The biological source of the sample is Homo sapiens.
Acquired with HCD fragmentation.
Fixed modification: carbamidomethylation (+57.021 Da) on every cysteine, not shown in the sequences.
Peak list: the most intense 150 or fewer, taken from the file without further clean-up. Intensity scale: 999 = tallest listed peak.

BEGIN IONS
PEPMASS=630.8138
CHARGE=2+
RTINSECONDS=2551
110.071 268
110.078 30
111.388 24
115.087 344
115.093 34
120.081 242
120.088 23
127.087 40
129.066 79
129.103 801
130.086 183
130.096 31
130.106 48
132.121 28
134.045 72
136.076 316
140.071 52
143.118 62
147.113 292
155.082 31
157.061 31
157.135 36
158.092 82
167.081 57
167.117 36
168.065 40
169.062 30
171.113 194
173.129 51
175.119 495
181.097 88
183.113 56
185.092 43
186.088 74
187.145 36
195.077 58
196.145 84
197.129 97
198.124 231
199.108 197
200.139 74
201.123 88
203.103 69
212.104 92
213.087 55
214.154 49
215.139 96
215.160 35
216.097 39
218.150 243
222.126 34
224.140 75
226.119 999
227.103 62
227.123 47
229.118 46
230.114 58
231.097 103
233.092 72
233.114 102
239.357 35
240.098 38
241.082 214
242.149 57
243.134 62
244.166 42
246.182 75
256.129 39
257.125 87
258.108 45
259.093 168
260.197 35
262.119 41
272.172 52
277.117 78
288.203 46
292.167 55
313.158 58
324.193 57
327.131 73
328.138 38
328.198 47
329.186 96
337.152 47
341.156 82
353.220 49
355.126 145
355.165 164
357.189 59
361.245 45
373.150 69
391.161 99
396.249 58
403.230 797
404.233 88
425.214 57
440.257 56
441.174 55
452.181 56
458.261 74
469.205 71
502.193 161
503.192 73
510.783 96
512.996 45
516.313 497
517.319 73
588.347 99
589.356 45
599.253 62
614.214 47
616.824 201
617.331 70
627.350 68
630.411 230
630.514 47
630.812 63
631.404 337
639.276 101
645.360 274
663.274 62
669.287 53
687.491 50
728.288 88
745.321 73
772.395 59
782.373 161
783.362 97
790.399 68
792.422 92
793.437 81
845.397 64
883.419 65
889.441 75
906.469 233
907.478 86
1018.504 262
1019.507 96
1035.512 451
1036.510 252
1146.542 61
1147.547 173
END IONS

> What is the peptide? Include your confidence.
{"PQENFEIGQAK": 0.99}

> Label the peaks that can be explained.
ion	m/z
b2	226.119
y1-H2O	129.103
y4	403.230
y5	516.313
y9	1035.512
y1	147.113
y6	645.360
y9 iso1	1036.510
y2	218.150
Imm-F	120.081
y8	906.469
a2	198.124
int. IG	171.113
y1-NH3	130.086
b3	355.165
int. ENF	391.161
int. EI-CO	215.139
y3-NH3	329.186
y7	792.422
b6-NH3	728.288
y4 iso1	404.233
y2-NH3	201.123
int. GQA	257.125
y8 iso1	907.478
int. GQ-CO	158.092
int. FE	277.117
y8-NH3	889.441
y2-H2O	200.139
int. GQ	186.088
y5 iso1	517.319
b6	745.321
b4	469.205
int. ENF-H2O	373.150
y6-H2O	627.350
p++	630.812
int. EI	243.134
b5-NH3	599.253
int. IG-CO	143.118
y10-NH3	1146.542
int. QE-CO	230.114
b4-NH3	452.181
y1-H2O iso1	130.106
y3-H2O	328.198
b3-H2O	337.152
b2 iso1	227.123
int. QE	258.108
int. NF	262.119
int. QE-H2O	240.098